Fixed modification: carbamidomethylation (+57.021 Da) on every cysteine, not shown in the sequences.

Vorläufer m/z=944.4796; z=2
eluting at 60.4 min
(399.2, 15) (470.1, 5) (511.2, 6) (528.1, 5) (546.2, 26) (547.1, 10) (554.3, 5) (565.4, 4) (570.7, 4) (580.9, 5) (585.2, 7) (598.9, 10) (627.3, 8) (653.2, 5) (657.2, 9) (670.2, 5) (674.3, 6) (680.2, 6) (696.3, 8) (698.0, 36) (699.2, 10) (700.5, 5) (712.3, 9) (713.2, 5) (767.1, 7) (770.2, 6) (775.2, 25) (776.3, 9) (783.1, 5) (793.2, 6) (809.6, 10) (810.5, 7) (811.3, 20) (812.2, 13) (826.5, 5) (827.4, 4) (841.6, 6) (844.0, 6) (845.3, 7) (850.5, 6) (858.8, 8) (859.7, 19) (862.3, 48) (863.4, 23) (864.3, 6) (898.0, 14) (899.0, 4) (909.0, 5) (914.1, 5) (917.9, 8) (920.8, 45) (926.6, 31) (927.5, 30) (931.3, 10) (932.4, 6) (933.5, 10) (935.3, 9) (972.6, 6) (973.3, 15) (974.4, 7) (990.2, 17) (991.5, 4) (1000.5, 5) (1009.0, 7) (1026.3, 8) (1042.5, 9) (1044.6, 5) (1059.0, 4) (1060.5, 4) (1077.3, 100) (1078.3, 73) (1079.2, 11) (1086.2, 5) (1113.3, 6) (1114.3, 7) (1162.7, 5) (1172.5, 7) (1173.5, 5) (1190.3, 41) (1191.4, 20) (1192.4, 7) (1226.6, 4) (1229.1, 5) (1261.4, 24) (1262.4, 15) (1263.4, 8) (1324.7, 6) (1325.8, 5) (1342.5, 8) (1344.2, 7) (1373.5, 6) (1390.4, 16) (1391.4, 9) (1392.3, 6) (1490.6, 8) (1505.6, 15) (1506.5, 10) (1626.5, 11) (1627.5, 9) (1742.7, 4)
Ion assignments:
1077.3	y9
1078.3	y9 M+1
862.3	y7
1190.3	y10
698.0	b7
546.2	y4
775.2	y6
1261.4	y11
863.4	y7 M+1
811.3	b8
1191.4	y10 M+1
859.7	y15^2+
990.2	y8
1390.4	y12
399.2	y3
1262.4	y11 M+1
1505.6	y13
973.3	y8-NH3
812.2	b8 M+1
1626.5	b15
1506.5	y13 M+1
809.6	y14^2+
547.1	y4 M+1
1627.5	b15 M+1
657.2	y5-NH3
776.3	y6 M+1
935.3	parent-H2O^2+
1391.4	y12 M+1
1026.3	b10
1342.5	b13
627.3	b6
974.4	y8-NH3 M+1
1172.5	y10-H2O
845.3	y7-NH3
674.3	y5
1113.3	b11
680.2	b7-H2O
1373.5	y12-NH3
793.2	b8-H2O
670.2	a7
528.1	y4-H2O
470.1	a5
909.0	y16^2+
Sequence: AVVLDEAISQSTQFHDK [0.99]
Formula: C82H130N22O29
Matched intensity: 62%
Protein match: Dystonin (Dst, Q91ZU6)
Location: 5859-5875
Organism: Mus musculus
Precursor neutral mass: 1886.945 Da
Order not fixed by the main ion series: D16-K17

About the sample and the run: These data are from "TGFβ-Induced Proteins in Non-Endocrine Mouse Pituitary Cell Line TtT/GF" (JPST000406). The analysed material came from Mus musculus. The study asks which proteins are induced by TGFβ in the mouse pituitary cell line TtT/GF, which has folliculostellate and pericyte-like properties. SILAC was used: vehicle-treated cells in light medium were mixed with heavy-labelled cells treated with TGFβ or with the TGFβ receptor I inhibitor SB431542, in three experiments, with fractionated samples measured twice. Sample details: strain: TtT/GF; material: cultured cells; silac mix: vehicle (light) and SB431542 TGFβ receptor I inhibitor (heavy); fraction: fraction 4. The digestion used trypsin. Mass spectrometer used: LTQ Orbitrap. Fragment masses are of low resolution, good to about 0.5 m/z.